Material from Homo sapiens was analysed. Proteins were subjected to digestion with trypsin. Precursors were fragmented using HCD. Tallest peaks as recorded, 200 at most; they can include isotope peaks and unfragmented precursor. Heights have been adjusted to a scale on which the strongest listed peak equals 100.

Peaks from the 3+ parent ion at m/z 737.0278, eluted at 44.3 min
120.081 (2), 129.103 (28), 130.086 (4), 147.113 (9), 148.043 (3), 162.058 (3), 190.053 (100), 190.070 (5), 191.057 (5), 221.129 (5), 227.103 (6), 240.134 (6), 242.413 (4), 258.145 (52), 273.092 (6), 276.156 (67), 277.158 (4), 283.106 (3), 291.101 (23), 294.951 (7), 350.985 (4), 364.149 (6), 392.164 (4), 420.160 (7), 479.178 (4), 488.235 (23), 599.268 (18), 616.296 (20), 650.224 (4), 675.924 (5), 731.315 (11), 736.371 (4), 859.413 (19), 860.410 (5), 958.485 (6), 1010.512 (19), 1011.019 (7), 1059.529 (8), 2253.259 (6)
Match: (ac)-M(ox)TFDDLKIQTVKDQPDEK [99%]
PTMs: acetylation on the N-terminus and oxidation on M1; Chemical formula: C95H153N23O35S; Calculated monoisotopic mass: 2208.0620 Da
Marked peaks:
Imm-F 120.08
y1-H2O 129.10
y1-NH3 130.09
y1 147.11
a1 162.06
b1 190.05
b1 M+1 191.06
b2-CH4SO 227.10
y2-H2O 258.15
b2-H2O 273.09
y2 276.16
y2 M+1 277.16
b2 291.10
internal TFD 364.15
b3-H2O 420.16
internal TFDD 479.18
y4 488.24
y5-NH3 599.27
y5 616.30
y6 731.32
y7 859.41
y7 M+1 860.41
y8 958.49
y17²⁺ 1010.51
y17²⁺ M+1 1011.02
y9 1059.53